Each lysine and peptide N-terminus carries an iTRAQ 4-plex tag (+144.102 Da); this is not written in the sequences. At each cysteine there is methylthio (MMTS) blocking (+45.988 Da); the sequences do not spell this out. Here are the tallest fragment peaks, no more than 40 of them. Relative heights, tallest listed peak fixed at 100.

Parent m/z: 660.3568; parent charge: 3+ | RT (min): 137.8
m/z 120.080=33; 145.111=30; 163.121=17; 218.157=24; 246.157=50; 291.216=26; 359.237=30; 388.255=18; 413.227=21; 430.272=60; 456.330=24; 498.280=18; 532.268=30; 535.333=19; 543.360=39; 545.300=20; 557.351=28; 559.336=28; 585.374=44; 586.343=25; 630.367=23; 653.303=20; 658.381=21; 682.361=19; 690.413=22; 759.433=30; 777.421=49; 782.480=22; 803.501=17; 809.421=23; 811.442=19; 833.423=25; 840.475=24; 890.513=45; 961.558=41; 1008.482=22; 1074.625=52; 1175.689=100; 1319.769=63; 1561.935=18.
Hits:
1) IVVSDTVLAQGVWEYR - 0.90
PTMs: only the fixed ones
Molecular formula: C88[13C]3H143N22[15N]O26
Calculated monoisotopic mass: 1978.0646 Da
Mass error: -8.1 ppm
Share of listed intensity explained: 12%
Backbone bonds with an ion: 6 of 15
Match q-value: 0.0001
Source protein: Proline--tRNA ligase (proS, B5EKH7)
Protein's organism: Acidithiobacillus ferrooxidans
Residues whose order the peaks leave open: I1-V3, V7-L8, A9-V12, W13-R16
Marked peaks:
456.330,b(3)
543.360,b(4)
653.303,y(4)
658.381,b(5)
759.433,b(6)
1008.482,y(8)

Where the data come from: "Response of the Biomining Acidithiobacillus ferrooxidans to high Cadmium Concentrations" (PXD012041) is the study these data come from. The sample comes from Acidithiobacillus ferrooxidans ATCC 53993. The study asks how the biomining acidophile Acidithiobacillus ferrooxidans ATCC 53993 copes with high cadmium concentrations. Cells grown without cadmium, cells adapted to 100 mM CdSO4 and cells given a 60 min shock in 75 mM CdSO4 were compared by iTRAQ 4-plex quantitative proteomics. The three labelled samples were pooled into one mix, which was injected three times as technical replicates. Experimental condition: strain: ATCC 53993; material: cells; itraq mix: control (114), adapted to 100 mM CdSO4 (115), 60 min shock in 75 mM CdSO4 (116). For digestion, trypsin was used. The experiment used TripleTOF 5600 as its mass spectrometer.